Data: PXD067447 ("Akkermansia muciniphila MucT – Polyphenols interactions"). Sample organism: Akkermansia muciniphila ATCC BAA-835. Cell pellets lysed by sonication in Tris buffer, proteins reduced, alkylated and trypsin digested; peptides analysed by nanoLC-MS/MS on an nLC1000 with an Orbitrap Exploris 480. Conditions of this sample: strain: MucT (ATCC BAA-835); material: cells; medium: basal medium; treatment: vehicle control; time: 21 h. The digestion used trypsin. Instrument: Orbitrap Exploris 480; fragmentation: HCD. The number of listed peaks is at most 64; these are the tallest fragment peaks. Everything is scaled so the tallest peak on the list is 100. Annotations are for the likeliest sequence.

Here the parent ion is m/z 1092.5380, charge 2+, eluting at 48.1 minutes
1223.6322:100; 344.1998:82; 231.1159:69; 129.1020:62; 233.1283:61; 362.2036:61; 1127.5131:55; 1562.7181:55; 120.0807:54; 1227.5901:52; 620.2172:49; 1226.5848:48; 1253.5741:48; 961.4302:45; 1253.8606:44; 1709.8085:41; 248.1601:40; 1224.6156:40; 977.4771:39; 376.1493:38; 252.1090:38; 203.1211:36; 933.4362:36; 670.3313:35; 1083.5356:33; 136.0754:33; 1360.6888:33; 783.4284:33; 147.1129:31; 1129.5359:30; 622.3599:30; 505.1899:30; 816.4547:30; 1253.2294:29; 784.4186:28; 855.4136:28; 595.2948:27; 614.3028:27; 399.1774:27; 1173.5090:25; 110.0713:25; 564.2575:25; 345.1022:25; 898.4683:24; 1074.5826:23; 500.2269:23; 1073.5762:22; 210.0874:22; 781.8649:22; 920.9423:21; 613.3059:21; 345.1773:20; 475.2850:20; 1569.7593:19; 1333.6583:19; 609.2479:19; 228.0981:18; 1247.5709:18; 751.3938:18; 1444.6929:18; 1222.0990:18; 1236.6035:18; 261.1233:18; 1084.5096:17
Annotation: 147.1129 is y1 +K, 248.1601 is y2 +T, 362.2036 is y3 +N, 475.2850 is y4 +I, 622.3599 is y5 +F, 751.3938 is y6 +E, 898.4683 is y7 +F, 1223.6322 is y10 +PDI, 1360.6888 is y11 +H, 1709.8085 is y14 +FSD, 855.4136 is y14²⁺, 920.9423 is y15²⁺ +M, 977.4771 is y16²⁺ +L, 231.1159 is b2 +MV, 344.1998 is b3 +L, 961.4302 is b8, 1173.5090 is b10 +PD, 1562.7181 is b13 +IFE, 781.8649 is b13²⁺, 129.1020 is y1-H2O, 345.1773 is y3-NH3, 203.1211 is a2, 933.4362 is a8, 1083.5356 is prec-H2O²⁺, 110.0713 is immonium H, 120.0807 is immonium F
Sequence: MVLMFSDHPDIFEFINTK [0.90]
Calculated monoisotopic mass: 2183.0431 Da
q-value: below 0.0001
Source protein: Vitamin B12-dependent ribonucleotide reductase (Amuc_1970, B2UNR7)
Location: 286-303
Observed mass: 2183.061 Da
Order not fixed by the main ion series: M1-V2, F5-D7, P9-D10